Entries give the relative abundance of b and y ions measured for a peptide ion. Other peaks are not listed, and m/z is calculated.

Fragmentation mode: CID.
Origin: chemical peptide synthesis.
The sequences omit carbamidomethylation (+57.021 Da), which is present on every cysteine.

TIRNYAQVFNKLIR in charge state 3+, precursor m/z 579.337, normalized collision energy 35
[175.119, 100] <y1>
[186.124, 10] <b3^2>
[201.147, 30] <y3^2>
[215.139, 30] <b2>
[243.145, 40] <b4^2>
[265.195, 20] <y4^2>
[288.203, 190] <y2>
[322.216, 70] <y5^2>
[324.677, 50] <b5^2>
[360.195, 90] <b6^2>
[371.240, 80] <b3>
[395.750, 290] <y6^2>
[401.287, 420] <y3>
[424.225, 150] <b7^2>
[445.285, 230] <y7^2>
[473.759, 120] <b8^2>
[485.283, 130] <b4>
[509.314, 60] <y8^2>
[529.382, 310] <y4>
[544.832, 90] <y9^2>
[547.293, 130] <b9^2>
[604.315, 70] <b10^2>
[626.364, 140] <y10^2>
[643.425, 739] <y5>
[648.346, 200] <b5>
[668.362, 30] <b11^2>
[683.385, 70] <y11^2>
[719.383, 410] <b6>
[724.904, 200] <b12^2>
[761.436, 140] <y12^2>
[781.446, 170] <b13^2>
[790.493, 999] <y6>
[817.978, 10] <y13^2>
[847.442, 659] <b7>
[889.562, 330] <y7>
[946.510, 360] <b8>
[1017.620, 90] <y8>
[1093.579, 60] <b9>
[1207.622, 40] <b10>

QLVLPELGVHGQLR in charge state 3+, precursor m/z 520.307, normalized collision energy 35
[242.150, 10] <b2>
[305.675, 70] <y5^2>
[355.209, 10] <y6^2>
[383.720, 30] <y7^2>
[440.262, 180] <y8^2>
[473.283, 60] <y4>
[553.309, 999] <y10^2>
[610.342, 230] <y5>
[659.385, 190] <y12^2>
[766.432, 20] <y7>

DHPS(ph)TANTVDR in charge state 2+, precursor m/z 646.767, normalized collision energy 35
[253.093, 999] <b2>
[290.146, 30] <y2>
[350.146, 30] <b3>
[389.214, 30] <y3>
[402.140, 20] <b7^2>
[472.198, 170] <y8^2>
[490.262, 70] <y4>
[502.198, 30] <b9^2>
[517.144, 30] <b4>
[520.724, 340] <y9^2>
[589.253, 839] <y10^2>
[604.305, 90] <y5>
[618.192, 20] <b5>
[675.342, 90] <y6>
[689.229, 20] <b6>
[776.390, 120] <y7>
[803.272, 30] <b7>
[943.388, 599] <y8>
[1003.388, 20] <b9>
[1040.441, 599] <y9>
[1118.415, 70] <b10>

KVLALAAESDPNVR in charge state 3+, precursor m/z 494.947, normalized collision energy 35
[171.131, 78] <b3^2>
[175.119, 117] <y1>
[228.171, 26] <b2>
[243.145, 415] <y4^2>
[274.187, 52] <y2>
[298.710, 169] <b6^2>
[300.659, 78] <y5^2>
[334.229, 234] <b7^2>
[341.255, 130] <b3>
[344.175, 143] <y6^2>
[388.230, 493] <y3>
[398.750, 506] <b8^2>
[408.696, 195] <y7^2>
[412.292, 285] <b4>
[442.266, 584] <b9^2>
[444.215, 272] <y8^2>
[479.733, 350] <y9^2>
[485.283, 999] <y4>
[499.779, 26] <b10^2>
[525.376, 779] <b5>
[536.275, 65] <y10^2>
[548.306, 91] <b11^2>
[571.794, 104] <y11^2>
[596.413, 675] <b6>
[600.310, 571] <y5>
[605.327, 117] <b12^2>
[628.336, 156] <y12^2>
[654.862, 104] <b13^2>
[667.450, 376] <b7>
[677.870, 143] <y13^2>
[687.342, 597] <y6>
[796.493, 221] <b8>
[816.385, 156] <y7>
[883.525, 26] <b9>
[887.422, 13] <y8>
[998.552, 117] <b10>

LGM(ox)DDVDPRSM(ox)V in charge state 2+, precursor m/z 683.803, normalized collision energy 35
[318.148, 10] <b3>
[433.175, 50] <b4>
[508.255, 20] <y4>
[525.232, 10] <y9^2>
[548.202, 80] <b5>
[598.750, 80] <y10^2>
[605.308, 999] <y5>
[625.263, 160] <b11^2>
[627.260, 70] <y11^2>
[647.271, 420] <b6>
[720.334, 210] <y6>
[762.297, 539] <b7>
[819.403, 100] <y7>
[934.430, 60] <y8>
[1015.451, 30] <b9>
[1049.457, 80] <y9>

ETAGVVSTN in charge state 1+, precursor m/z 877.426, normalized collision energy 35
[420.209, 333] <y4>
[458.225, 244] <b5>
[519.277, 22] <y5>
[557.293, 999] <b6>
[576.299, 244] <y6>
[644.325, 400] <b7>
[647.336, 466] <y7>
[745.373, 755] <b8>

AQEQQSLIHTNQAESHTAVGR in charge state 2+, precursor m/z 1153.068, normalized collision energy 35
[331.209, 30] <y3>
[402.246, 70] <y4>
[457.204, 40] <b4>
[503.294, 90] <y5>
[568.788, 30] <b10^2>
[585.263, 40] <b5>
[625.810, 20] <b11^2>
[640.353, 130] <y6>
[672.295, 50] <b6>
[689.839, 10] <b12^2>
[704.340, 10] <y13^2>
[725.358, 20] <b13^2>
[727.385, 450] <y7>
[760.882, 20] <y14^2>
[785.379, 40] <b7>
[856.427, 170] <y8>
[898.463, 80] <b8>
[901.924, 50] <b16^2>
[924.969, 40] <y17^2>
[927.464, 280] <y9>
[952.448, 30] <b17^2>
[987.967, 10] <b18^2>
[988.998, 110] <y18^2>
[1035.522, 250] <b9>
[1037.501, 120] <b19^2>
[1053.520, 110] <y19^2>
[1055.523, 140] <y10>
[1117.549, 110] <y20^2>
[1136.569, 320] <b10>
[1169.566, 240] <y11>
[1250.612, 100] <b11>
[1270.613, 589] <y12>
[1378.671, 110] <b12>
[1407.672, 999] <y13>
[1449.708, 60] <b13>
[1520.756, 370] <y14>
[1578.751, 230] <b14>
[1633.840, 90] <y15>
[1665.783, 40] <b15>
[1720.873, 150] <y16>
[1802.842, 60] <b16>
[1903.889, 20] <b17>
[1974.926, 30] <b18>

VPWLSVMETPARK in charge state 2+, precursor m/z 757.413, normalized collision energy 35
[374.251, 10] <y3>
[383.208, 100] <b3>
[466.255, 30] <y8^2>
[471.304, 220] <y4>
[496.292, 130] <b4>
[509.771, 50] <y9^2>
[566.313, 90] <y10^2>
[572.352, 270] <y5>
[583.324, 110] <b5>
[659.353, 370] <y11^2>
[682.392, 240] <b6>
[684.361, 250] <b12^2>
[701.394, 300] <y6>
[707.879, 999] <y12^2>
[813.433, 80] <b7>
[832.435, 440] <y7>
[931.503, 250] <y8>
[942.475, 130] <b8>
[1018.535, 679] <y9>
[1043.523, 70] <b9>
[1131.619, 250] <y10>
[1211.613, 20] <b11>
[1317.698, 130] <y11>
[1367.714, 50] <b12>
[1414.751, 10] <y12>